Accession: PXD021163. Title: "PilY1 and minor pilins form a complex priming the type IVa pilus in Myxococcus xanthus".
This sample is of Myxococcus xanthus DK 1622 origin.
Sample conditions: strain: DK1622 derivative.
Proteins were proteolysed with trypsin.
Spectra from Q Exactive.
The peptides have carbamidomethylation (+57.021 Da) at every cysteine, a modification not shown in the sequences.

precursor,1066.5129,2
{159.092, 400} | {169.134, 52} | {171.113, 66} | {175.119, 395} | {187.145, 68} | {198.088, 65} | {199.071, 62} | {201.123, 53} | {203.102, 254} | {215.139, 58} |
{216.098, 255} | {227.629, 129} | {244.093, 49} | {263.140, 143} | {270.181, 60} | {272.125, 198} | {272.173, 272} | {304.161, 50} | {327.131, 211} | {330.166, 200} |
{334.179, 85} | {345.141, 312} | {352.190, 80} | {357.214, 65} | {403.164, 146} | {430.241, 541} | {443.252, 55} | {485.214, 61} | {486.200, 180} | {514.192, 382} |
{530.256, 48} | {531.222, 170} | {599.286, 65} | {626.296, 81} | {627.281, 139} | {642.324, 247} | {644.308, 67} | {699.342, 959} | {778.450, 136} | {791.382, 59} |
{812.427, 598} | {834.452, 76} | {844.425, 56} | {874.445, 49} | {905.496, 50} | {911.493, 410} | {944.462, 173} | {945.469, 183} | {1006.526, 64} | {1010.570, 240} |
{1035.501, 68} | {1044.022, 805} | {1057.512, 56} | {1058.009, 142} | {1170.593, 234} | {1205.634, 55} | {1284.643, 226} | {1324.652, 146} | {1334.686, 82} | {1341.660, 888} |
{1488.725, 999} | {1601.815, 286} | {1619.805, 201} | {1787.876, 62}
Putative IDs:
1. QSEWLFGNCVVLGPDGTPR, 0.99
Calculated monoisotopic mass: 2131.0157 Da
Error: -2.1 ppm
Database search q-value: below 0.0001
From protein: Hydroxylase (MXAN_0950, Q1DDR2)
Position in protein: 144-162
Organism: Myxococcus xanthus
Order taken from the database: Q1-S2, P14-D15, G16-T17
Interpreted peaks:
  1488.725 y14
  699.342 y7
  1341.660 y13
  812.427 y8
  430.241 y4
  911.493 y9
  159.092 W immonium
  175.119 y1
  514.192 b4-NH3
  345.141 b3
  1601.815 y15
  272.173 y2
  216.098 b2
  642.324 y6
  1010.570 y10
  1170.593 y11
  1284.643 y12
  327.131 b3-H2O
  531.222 b4
  1324.652 y13-NH3
  403.164 internal-SEW
  1058.009 precursor-NH3^2
  627.281 b5-NH3
  626.296 b5-H2O
  644.308 b5
  171.113 internal-LG
  198.088 b2-H2O
  1787.876 y16
  199.071 b2-NH3
  270.181 internal-VLG
  791.382 b6
  1057.512 precursor-H2O^2